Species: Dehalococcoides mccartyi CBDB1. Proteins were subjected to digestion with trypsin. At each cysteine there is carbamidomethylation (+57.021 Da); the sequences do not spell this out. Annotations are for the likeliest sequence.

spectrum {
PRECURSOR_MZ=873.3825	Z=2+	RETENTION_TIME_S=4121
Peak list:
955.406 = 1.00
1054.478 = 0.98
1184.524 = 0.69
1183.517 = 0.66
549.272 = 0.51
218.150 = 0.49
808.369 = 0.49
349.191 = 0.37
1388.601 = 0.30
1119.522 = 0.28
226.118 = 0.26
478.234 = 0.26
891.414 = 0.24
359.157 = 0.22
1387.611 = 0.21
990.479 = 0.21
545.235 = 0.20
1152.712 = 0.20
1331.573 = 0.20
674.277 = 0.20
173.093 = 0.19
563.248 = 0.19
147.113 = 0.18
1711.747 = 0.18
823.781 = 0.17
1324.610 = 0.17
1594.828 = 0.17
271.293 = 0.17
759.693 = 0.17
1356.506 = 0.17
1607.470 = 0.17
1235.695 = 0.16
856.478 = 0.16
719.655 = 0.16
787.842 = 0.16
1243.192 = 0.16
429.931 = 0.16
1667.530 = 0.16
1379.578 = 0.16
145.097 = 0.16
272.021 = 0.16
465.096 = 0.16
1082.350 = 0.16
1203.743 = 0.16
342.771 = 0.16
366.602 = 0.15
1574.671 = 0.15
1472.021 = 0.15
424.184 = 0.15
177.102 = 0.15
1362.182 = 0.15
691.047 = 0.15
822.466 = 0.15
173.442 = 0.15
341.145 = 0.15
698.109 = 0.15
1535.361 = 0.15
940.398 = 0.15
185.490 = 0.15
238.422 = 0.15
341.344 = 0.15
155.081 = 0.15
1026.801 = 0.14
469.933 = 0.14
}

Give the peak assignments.
* 145.097 = a(2)
* 147.113 = y(1)
* 155.081 = b(2)-H2O
* 173.093 = b(2)
* 218.150 = y(2)
* 226.118 = b(3)-H2O
* 341.145 = b(4)-H2O
* 349.191 = y(3)
* 359.157 = b(4)
* 478.234 = y(4)
* 545.235 = b(6)-H2O
* 549.272 = y(5)
* 563.248 = b(6)
* 674.277 = b(7)-H2O
* 808.369 = y(7)
* 891.414 = y(8)-CH4SO
* 955.406 = y(8)
* 990.479 = y(9)-CH4SO
* 1054.478 = y(9)
* 1119.522 = y(10)-CH4SO
* 1183.517 = y(10)
* 1184.524 = y(10) M+1
* 1379.578 = b(13)-H2O
* 1387.611 = y(12)

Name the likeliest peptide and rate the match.
ATADGFEVM(+15.99)CVAEMAK
Certainty: 0.99
Could also be: none in contention

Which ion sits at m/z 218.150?
That peak, m/z 218.150, is y(2): the last 2 residues (AK), charge 1+.